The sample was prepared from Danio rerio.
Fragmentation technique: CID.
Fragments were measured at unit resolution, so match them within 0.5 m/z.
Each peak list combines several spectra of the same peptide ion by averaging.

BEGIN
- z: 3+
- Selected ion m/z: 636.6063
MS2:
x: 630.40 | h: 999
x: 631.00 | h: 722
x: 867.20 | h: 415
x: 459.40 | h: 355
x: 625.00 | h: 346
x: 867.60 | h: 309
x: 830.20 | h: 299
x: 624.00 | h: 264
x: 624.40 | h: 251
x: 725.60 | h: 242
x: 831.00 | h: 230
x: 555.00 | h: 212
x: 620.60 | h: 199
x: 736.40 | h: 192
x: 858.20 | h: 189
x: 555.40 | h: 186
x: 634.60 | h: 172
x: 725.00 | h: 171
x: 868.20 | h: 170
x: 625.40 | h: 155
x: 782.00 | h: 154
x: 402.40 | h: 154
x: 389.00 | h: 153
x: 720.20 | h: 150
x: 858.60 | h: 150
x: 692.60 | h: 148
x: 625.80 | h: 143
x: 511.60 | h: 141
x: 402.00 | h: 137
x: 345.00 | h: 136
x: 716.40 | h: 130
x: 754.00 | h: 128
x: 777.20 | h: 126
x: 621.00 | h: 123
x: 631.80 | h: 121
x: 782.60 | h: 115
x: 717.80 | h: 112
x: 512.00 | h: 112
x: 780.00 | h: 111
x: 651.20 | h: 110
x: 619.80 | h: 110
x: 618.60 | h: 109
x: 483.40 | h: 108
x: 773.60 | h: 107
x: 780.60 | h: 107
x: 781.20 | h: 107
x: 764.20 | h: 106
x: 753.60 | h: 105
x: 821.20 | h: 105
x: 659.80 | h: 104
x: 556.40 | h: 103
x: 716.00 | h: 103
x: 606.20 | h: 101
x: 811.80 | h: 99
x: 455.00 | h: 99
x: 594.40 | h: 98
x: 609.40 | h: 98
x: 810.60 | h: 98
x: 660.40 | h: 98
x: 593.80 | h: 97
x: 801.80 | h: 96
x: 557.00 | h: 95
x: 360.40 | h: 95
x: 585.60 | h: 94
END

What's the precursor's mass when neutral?
Neutral mass: 1906.797 Da; formula: (m/z − 1.00728) × 3.

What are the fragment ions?
| m/z | ion |
|---|---|
| 402.40 | y4 |
| 459.40 | y5 |
| 455.00 | y10^2 |
| 483.40 | y11^2 |
| 512.00 | y12^2 |
| 555.40 | y13^2 |
| 621.00 | y14^2 |
| 736.40 | y17^2 |
| 780.00 | y18^2 |
| 725.60 | b16^2 |
| 754.00 | b17^2 |
| 782.60 | b18^2 |
| 867.20 | b20^2 |
| 631.00 | precursor-18^3 |

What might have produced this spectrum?
TFTSSGSMSGGMGGGM[Oxidation]GGGIR [0.98]

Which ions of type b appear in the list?
b16, b17, b18 and b20.

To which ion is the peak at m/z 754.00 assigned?
m/z 754.00 is due to b17^2, that is, the first 17 residues (TFTSSGSMSGGMGGGMG), charge 2+.

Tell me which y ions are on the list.
y4, y5, y10, y11, y12, y13, y14, y17 and y18.